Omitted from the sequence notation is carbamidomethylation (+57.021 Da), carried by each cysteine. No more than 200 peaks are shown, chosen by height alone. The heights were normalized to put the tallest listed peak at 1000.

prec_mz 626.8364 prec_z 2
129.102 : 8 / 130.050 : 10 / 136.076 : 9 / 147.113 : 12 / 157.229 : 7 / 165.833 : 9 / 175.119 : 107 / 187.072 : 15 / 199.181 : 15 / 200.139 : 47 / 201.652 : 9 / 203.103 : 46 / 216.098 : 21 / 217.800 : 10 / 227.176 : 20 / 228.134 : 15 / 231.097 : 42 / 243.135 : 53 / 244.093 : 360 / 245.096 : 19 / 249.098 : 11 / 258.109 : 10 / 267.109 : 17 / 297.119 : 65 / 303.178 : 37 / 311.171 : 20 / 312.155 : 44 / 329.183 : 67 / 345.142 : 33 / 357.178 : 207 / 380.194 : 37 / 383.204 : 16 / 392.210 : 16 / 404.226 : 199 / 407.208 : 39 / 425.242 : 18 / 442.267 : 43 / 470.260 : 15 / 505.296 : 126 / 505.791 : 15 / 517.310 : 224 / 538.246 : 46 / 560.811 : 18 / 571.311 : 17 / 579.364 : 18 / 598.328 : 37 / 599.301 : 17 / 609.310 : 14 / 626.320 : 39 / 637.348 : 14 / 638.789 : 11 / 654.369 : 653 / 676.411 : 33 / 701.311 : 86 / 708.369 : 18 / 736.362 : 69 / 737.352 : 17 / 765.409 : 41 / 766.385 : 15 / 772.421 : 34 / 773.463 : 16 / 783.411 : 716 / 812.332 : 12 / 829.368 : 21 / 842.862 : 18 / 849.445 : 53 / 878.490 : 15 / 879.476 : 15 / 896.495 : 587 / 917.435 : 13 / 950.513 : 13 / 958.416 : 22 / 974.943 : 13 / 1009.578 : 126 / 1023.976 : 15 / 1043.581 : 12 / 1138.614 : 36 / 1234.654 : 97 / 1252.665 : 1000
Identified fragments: 175.119 y1, 187.072 internal GE, 199.181 internal LL-CO, 216.098 a3, 227.176 internal LL, 243.135 internal EL, 244.093 b3, 245.096 b3 13C, 249.098 internal EH-H2O, 267.109 internal EH, 303.178 y2, 329.183 a4, 357.178 b4, 380.194 internal LEH, 383.204 y6-H2O++, 392.210 y6++, 404.226 y3, 442.267 a5, 470.260 b5, 505.296 y8++, 517.310 y4, 560.811 y9-H2O++, 571.311 a6, 598.328 y10++, 599.301 b6, 637.348 y5-NH3, 654.369 y5, 708.369 a7, 736.362 b7, 766.385 y6-NH3, 783.411 y6, 849.445 b8, 878.490 y7-H2O, 879.476 y7-NH3, 896.495 y7, 1009.578 y8, 1138.614 y9, 1252.665 parent
Best candidate: GGELLEHITQR [0.99]
Modified residues: none
Elemental formula: C53H89N17O18
Precursor error: +0.9 ppm
Backbone bonds with an ion: 10 of 10
Residues the ladder does not order: none

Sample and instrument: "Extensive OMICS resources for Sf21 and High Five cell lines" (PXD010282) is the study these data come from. Species in the dataset: Spodoptera frugiperda and Trichoplusia ni. The sample: strain: High Five; material: cells; extract: tryptic peptides, high pH reversed-phase prefractionated; method: MaxQuant Andromeda peak list, HCD FTMS. The proteins had been digested by trypsin. Where isotope peaks gave a fragment's charge, it was converted to its singly charged m/z.